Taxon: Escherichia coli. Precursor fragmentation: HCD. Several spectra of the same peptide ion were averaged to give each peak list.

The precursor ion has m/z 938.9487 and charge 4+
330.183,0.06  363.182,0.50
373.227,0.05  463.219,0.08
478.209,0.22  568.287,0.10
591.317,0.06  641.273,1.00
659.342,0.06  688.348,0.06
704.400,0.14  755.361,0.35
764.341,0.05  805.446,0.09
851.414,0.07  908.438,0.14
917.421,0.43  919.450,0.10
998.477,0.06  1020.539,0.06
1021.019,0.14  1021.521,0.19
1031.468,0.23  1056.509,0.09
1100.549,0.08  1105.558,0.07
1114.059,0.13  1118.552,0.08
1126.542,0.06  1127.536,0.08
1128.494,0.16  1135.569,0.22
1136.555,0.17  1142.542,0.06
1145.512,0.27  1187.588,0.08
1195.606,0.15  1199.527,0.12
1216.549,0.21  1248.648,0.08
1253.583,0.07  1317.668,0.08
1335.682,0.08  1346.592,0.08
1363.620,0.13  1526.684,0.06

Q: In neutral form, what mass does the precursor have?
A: The expression (m/z − 1.00728) × 4 evaluates to 3751.766 Da.

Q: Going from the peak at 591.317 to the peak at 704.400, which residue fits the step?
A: Subtraction gives 113.083, which matches the residue mass of leucine or isoleucine (L/I) (113.084).

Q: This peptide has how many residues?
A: 31 amino acid residues.

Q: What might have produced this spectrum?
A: FSIDKLTNTDLSFGPFKEWYFANNYIYDMGR
Probability: 0.99
Lower-ranked matches: none

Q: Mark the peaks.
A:
b3-H2O	330.183
y3	363.182
internal PFK	373.227
b4	463.219
y4	478.209
b10 2+	568.287
b5	591.317
y5	641.273
b12-H2O 2+	659.342
internal PFKEW	688.348
b6	704.400
b7	805.446
internal PFKEWY	851.414
y7	917.421
b9	1020.539
b18 2+	1021.019
b18 2+ 13C	1021.521
y8	1031.468
b19-NH3 2+	1105.558
b19 2+	1114.059
b10-NH3	1118.552
y9-NH3	1128.494
b10	1135.569
b10 13C	1136.555
y9	1145.512
b20 2+	1195.606
y10-NH3	1199.527
y10	1216.549
b11	1248.648
b12-H2O	1317.668
b12	1335.682
y11-NH3	1346.592
y11	1363.620
y12	1526.684

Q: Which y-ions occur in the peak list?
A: y3, y4, y5, y7, y8, y9, y10, y11 and y12.

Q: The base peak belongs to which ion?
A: m/z 641.273 is labelled y5, which refers to the last 5 residues (YDMGR), charge 1+.

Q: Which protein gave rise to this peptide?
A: Nucleoside-specific channel-forming protein Tsx (tsx, P0A927), residues 106 to 136.

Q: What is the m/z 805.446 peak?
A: The peak at m/z 805.446 is b7: the first 7 residues (FSIDKLT), charge 1+.